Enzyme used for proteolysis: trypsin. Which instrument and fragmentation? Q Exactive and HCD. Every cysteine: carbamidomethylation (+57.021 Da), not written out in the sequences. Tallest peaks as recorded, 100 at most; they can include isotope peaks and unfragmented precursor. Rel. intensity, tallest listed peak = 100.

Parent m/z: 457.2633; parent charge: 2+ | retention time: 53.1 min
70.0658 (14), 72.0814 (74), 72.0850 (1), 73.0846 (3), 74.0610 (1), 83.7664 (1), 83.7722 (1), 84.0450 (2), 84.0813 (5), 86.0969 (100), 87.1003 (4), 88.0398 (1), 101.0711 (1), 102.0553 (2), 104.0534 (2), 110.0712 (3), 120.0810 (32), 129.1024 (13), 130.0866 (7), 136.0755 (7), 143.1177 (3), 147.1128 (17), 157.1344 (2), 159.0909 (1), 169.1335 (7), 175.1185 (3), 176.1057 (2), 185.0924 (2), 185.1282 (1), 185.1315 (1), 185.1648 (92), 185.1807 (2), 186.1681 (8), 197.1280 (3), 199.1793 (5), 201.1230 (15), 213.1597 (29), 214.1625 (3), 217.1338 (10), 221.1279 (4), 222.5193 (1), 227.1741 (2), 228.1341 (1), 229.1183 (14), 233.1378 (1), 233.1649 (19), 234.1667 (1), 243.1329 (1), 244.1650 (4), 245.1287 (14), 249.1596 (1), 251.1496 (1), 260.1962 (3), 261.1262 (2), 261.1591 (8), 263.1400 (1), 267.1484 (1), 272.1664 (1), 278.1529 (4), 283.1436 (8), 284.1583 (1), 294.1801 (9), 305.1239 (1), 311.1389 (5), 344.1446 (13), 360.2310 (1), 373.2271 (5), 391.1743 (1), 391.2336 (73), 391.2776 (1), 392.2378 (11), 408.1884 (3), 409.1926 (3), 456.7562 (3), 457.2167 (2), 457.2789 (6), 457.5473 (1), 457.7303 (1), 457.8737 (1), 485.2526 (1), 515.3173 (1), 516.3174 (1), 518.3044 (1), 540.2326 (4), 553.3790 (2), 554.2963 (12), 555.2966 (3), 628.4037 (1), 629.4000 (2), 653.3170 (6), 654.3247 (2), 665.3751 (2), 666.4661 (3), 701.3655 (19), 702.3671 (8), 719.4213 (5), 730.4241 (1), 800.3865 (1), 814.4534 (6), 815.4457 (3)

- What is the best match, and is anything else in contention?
    VLFYPFK	0.99

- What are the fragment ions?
  70.0658 is P immonium | 72.0814 is V immonium | 73.0846 is V immonium 13C | 84.0813 is K-NH3 immonium | 86.0969 is L/I immonium | 87.1003 is L/I immonium 13C | 120.0810 is F immonium | 129.1024 is y1-H2O | 130.0866 is y1-NH3 | 136.0755 is Y immonium | 147.1128 is y1 | 185.1648 is a2 | 186.1681 is a2 13C | 213.1597 is b2 | 214.1625 is b2 13C | 217.1338 is internal PF-CO | 245.1287 is internal PF | 283.1436 is internal FY-CO | 294.1801 is y2 | 311.1389 is internal FY | 360.2310 is b3 | 391.2336 is y3 | 392.2378 is y3 13C | 408.1884 is internal FYP | 554.2963 is y4 | 555.2966 is y4 13C | 701.3655 is y5 | 702.3671 is y5 13C | 814.4534 is y6
Probable co-eluting peptide: LFIMMMK/2 at m/z 457.24, with 261.1591 is b2 | 278.1529 is y2 | 409.1926 is y3 | 540.2326 is y4 | 653.3170 is y5 | 800.3865 is y6